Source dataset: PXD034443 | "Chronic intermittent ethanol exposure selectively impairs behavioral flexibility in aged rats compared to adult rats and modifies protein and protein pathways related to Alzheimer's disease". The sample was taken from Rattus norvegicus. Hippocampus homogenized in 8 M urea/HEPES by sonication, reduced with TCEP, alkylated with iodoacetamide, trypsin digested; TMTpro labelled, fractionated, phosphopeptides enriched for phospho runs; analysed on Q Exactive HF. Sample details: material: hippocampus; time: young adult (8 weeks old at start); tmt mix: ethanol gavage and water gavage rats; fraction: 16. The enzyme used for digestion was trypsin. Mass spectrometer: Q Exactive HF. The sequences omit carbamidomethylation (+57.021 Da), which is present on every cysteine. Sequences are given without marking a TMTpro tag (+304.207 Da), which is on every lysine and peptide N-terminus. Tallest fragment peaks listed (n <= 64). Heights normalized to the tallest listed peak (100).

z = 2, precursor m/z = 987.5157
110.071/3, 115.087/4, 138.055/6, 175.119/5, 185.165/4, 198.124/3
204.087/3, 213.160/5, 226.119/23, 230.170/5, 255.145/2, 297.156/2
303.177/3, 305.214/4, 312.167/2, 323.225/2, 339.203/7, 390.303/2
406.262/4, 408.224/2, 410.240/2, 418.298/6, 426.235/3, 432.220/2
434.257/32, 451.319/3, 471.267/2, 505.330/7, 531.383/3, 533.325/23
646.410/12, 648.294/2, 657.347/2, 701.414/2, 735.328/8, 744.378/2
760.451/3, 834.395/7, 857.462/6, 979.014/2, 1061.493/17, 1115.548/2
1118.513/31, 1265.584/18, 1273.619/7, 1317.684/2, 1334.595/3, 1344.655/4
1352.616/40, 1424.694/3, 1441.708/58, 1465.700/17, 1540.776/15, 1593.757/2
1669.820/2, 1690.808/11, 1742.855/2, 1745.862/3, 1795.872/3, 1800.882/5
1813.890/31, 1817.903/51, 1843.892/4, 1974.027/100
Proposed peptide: EVPAGTEELSWAAGPR (confidence 99%)
PTMs: only the fixed ones | Calculated monoisotopic mass: 1973.0179 Da | Explained intensity: 47% | Protein: ATP-binding cassette sub-family B member 6 (Abcb6, O70595) | Protein positions: 54-69 | Neutral mass: 1973.017 Da
Identified fragments:
175.119 → y1
471.267 → y5
657.347 → y6
744.378 → y7
857.462 → y8
1115.548 → y10
1273.619 → y12
1344.655 → y13
1441.708 → y14
1540.776 → y15
434.257 → b1
533.325 → b2
701.414 → b4
1317.684 → b10
255.145 → y2-NH3
312.167 → y3-NH3
406.262 → a1
505.330 → a2
1974.027 → precursor
226.119 → int(PAG)
297.156 → int(AAGP)
305.214 → cleaved tag